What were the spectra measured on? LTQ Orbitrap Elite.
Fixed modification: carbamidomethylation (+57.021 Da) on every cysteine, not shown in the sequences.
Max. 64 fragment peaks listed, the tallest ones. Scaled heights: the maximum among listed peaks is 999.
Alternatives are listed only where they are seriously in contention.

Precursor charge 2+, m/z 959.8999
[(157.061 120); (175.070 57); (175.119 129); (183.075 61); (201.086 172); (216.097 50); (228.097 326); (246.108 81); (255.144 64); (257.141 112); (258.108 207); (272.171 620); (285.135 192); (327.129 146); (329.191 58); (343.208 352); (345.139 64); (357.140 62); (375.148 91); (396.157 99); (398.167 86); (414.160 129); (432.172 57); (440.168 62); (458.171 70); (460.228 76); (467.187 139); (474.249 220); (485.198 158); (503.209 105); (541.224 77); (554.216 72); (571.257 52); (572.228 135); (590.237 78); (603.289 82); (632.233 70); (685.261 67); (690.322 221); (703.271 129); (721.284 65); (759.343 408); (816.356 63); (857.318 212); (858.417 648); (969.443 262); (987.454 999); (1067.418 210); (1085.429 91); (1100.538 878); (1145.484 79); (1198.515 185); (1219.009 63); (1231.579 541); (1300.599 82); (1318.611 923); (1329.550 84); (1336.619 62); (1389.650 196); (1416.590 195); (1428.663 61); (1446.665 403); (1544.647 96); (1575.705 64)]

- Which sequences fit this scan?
  SSAEGASMIEVS[Phospho]SEMAPR
Chance of being right: 95%

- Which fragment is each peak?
  m/z 157.06: b2-18
m/z 175.07: b2
m/z 175.12: y1
m/z 183.08: AE-18 internal
m/z 201.09: AE internal
m/z 216.10: GAS internal
m/z 228.10: b3-18
m/z 246.11: b3
m/z 255.14: y2-17
m/z 258.11: AEG internal
m/z 272.17: y2
m/z 343.21: y3
m/z 345.14: SAEG internal
m/z 357.14: b4-18
m/z 375.15: b4
m/z 414.16: b5-18
m/z 432.17: b5
m/z 474.25: y4
m/z 485.20: b6-18
m/z 503.21: b6
m/z 572.23: b7-18
m/z 590.24: b7
m/z 603.29: y5
m/z 690.32: y6
m/z 703.27: b8-18
m/z 721.28: b8
m/z 759.34: y7-98
m/z 816.36: b9-18
m/z 857.32: y7
m/z 858.42: y8-98
m/z 987.45: y9-98
m/z 1067.42: y9-18
m/z 1085.43: y9
m/z 1100.54: y10-98
m/z 1198.52: y10
m/z 1231.58: y11-98
m/z 1318.61: y12-98
m/z 1329.55: y11
m/z 1389.65: y13-98
m/z 1416.59: y12
m/z 1446.67: y14-98
m/z 1544.65: y14
m/z 1575.71: y15-98

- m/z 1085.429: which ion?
  The ion y9 gives the peak at m/z 1085.429; it corresponds to the last 9 residues (EVSSEMAPR), charge 1+.

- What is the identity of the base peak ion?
  The peak at m/z 987.454 belongs to y9-98, i.e. the last 9 residues (EVSSEMAPR), charge 1+ after loss of phosphoric acid.

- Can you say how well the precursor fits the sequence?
  The expected m/z is 959.8997, making the error +0.2 ppm.

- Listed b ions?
  b2, b3, b4, b5, b6, b7 and b8.